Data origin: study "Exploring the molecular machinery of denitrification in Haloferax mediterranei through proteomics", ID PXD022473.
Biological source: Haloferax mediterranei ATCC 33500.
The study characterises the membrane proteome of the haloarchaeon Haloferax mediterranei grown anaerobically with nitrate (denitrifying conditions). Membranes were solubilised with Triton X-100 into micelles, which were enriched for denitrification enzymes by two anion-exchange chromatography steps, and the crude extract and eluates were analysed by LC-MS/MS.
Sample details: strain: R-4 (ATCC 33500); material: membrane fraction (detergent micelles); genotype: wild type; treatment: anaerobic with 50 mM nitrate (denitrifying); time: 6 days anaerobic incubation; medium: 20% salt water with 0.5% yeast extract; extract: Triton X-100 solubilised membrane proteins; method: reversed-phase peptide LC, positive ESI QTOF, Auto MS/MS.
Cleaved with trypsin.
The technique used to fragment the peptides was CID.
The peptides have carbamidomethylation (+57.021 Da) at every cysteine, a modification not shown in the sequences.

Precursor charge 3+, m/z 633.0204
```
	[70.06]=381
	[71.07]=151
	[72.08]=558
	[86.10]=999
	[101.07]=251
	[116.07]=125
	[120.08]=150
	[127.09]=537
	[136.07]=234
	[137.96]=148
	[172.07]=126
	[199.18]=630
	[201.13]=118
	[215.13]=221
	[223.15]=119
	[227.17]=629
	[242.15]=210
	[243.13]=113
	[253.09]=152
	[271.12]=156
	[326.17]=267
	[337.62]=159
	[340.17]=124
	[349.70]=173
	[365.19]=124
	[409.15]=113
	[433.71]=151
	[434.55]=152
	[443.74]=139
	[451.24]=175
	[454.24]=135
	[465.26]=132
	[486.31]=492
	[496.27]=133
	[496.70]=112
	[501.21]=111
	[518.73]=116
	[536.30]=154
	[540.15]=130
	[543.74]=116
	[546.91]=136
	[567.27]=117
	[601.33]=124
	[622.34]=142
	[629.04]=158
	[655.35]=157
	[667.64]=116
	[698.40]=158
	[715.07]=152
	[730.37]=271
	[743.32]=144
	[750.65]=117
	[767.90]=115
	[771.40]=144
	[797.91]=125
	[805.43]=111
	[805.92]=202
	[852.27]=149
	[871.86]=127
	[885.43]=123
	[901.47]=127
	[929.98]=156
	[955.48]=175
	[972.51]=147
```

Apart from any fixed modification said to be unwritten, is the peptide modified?
Yes: carbamylation on K10.

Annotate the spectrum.
immonium P 70.06 | immonium V 72.08 | immonium L/I 86.10 | a2+ 199.18 | b2+ 227.17 | internal-LQ 242.15 | internal-IE 243.13 | y7++ 451.24 | y4+ 486.31 | y9++ 536.30 | y5+ 601.33 | y11-H2O++ 655.35 | b6+ 698.40 | y6+ 730.37 | b14++ 805.43 | y7+ 901.47 | y8-NH3+ 955.48 | y8+ 972.51

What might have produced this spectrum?
1. LIETLQQVAK(+43.01)EDPTIR [90%]

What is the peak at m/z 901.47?
The peak at m/z 901.47 is y7+: the last 7 residues (KEDPTIR), charge 1+.

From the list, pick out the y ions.
y4, y5, y6, y7, y8 and y9.

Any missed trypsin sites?
Count: 0.

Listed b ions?
b2, b6 and b14.